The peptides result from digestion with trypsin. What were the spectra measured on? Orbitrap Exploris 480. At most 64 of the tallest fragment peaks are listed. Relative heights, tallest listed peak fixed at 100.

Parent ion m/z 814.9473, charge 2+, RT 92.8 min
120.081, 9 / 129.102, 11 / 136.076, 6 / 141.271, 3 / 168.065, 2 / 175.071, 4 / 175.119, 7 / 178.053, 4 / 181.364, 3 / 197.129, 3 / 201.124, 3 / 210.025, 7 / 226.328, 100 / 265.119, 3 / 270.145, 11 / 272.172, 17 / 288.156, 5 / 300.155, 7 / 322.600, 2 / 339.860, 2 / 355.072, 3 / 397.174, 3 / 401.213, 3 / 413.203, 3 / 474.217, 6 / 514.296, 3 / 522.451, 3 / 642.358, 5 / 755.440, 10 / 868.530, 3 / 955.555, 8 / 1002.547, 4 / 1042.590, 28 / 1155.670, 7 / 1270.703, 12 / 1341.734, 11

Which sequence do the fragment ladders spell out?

A neutral mass of 1627.880 Da follows from the precursor at m/z 814.9473 with charge 2+.

y series, C-terminal residue first, counted from water plus a proton (19.018):
y1 175.119: +156.101 = R
y2 272.172: +97.053 = P
y3 401.213: +129.041 = E
y4 514.296: +113.083 = L/I
y5 642.358: +128.062 = Q
y6 755.440: +113.082 = L/I
y7 868.530: +113.090 = L/I
y8 955.555: +87.025 = S
y9 1042.590: +87.035 = S
y10 1155.670: +113.080 = L/I
y11 1270.703: +115.033 = D
y12 1341.734: +71.031 = A
Last y ion to whole peptide (MH+): 287.15 = possibly M + R

b ions in order from the N-terminus, measured from a proton (1.007):
b2 175.071: +174.064 = a gap consistent with S + S
b3 288.156: +113.085 = L/I
b(n) 474.217: +186.061 = possibly W, or A + D, or E + G

Putting the steps together: <gap 174.064>LADLSSLLQLEPR. This is not a full sequence. Read L as L or I.

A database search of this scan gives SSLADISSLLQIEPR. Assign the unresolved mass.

SS weighs 174.064, for the gap of 174.064.
Total: 1627.878 Da calculated, 1627.880 Da from the precursor.

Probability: 99%
Assigned peaks: 175.071 (b2+); 175.119 (y1+); 201.124 (SL internal); 270.145 (b3-H2O+); 272.172 (y2+); 288.156 (b3+); 300.155 (LAD internal); 401.213 (y3+); 474.217 (b5+); 514.296 (y4+); 642.358 (y5+); 755.440 (y6+); 868.530 (y7+); 955.555 (y8+); 1042.590 (y9+); 1155.670 (y10+); 1270.703 (y11+); 1341.734 (y12+)